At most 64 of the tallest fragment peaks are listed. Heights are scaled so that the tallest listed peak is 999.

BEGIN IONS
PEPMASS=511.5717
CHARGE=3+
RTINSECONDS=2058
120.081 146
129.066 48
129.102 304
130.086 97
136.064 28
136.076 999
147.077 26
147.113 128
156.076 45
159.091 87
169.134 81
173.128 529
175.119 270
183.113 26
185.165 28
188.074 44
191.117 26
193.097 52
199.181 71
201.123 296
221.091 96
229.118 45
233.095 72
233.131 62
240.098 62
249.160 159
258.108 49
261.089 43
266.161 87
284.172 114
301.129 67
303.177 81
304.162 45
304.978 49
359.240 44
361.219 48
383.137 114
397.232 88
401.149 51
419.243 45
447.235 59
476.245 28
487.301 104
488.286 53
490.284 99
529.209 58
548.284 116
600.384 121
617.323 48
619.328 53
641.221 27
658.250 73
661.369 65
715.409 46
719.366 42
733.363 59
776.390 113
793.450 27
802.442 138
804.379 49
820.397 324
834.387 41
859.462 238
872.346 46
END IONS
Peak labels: 129.102 is y1-H2O | 130.086 is y1-NH3 | 136.076 is Imm-Y | 147.113 is y1 | 266.161 is y2-H2O | 284.172 is y2 | 383.137 is b3-H2O | 401.149 is b3 | 447.235 is y3 | 529.209 is b4 | 548.284 is y4 | 641.221 is b5-NH3 | 658.250 is b5 | 661.369 is y5 | 776.390 is y6 | 872.346 is b7
Proposed peptides:
#1 C(+39.99)KEQEVDLTYHK	70%

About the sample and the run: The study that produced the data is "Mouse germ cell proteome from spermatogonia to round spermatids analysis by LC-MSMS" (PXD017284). The specimen is from Mus musculus. Lysis in urea/thiourea/SDS buffer, DTT reduction, IAM alkylation, trypsin digestion; high-pH reversed-phase fractionation into five fractions; Ultimate 3000 nanoLC with Q Exactive HF data-dependent MS/MS. Sample conditions: material: male germ cells; time: round spermatids; fraction: fraction 1. The enzyme used for digestion was trypsin. Instrument: Q Exactive HF (fragmentation by HCD).